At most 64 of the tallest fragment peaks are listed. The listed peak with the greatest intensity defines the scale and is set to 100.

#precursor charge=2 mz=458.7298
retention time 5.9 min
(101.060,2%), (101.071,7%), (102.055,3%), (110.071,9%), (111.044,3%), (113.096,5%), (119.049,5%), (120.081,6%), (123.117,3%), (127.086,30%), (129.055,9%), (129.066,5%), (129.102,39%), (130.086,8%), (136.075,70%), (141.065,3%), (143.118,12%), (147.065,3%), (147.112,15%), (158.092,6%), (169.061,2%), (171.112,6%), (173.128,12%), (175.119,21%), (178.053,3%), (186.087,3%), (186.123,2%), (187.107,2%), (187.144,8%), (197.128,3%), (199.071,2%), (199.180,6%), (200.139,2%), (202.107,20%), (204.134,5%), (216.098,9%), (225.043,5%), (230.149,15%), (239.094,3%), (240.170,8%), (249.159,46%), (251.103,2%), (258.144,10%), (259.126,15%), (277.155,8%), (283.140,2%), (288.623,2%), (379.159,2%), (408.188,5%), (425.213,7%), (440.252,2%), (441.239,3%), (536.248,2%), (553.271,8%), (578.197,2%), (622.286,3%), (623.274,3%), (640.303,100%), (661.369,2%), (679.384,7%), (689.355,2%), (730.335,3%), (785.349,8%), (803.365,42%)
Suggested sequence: IYSQYSR [0.99]
Modified residues: none | Elemental formula: C41H61N11O13 | Intensity explained: 53% | Bond coverage: 5 of 6 | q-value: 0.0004
Peak assignments: Imm-Q (101.071) | Imm-Y (136.075) | y1-NH3 (158.092) | y1 (175.119) | int(SQ) (216.098) | a2 (249.159) | int(YS) (251.103) | b2 (277.155) | int(YSQ) (379.159) | y3-NH3 (408.188) | y3 (425.213) | y4-NH3 (536.248) | y4 (553.271) | y5-H2O (622.286) | y5-NH3 (623.274) | y5 (640.303) | y6-H2O (785.349) | y6 (803.365)

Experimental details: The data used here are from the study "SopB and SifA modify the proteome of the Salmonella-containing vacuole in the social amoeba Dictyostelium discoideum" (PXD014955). The study covers Dictyostelium discoideum and Salmonella enterica subsp. enterica serovar Typhimurium str. 14028S. Digestion of the proteins employed trypsin. Instrument: Q Exactive, HCD.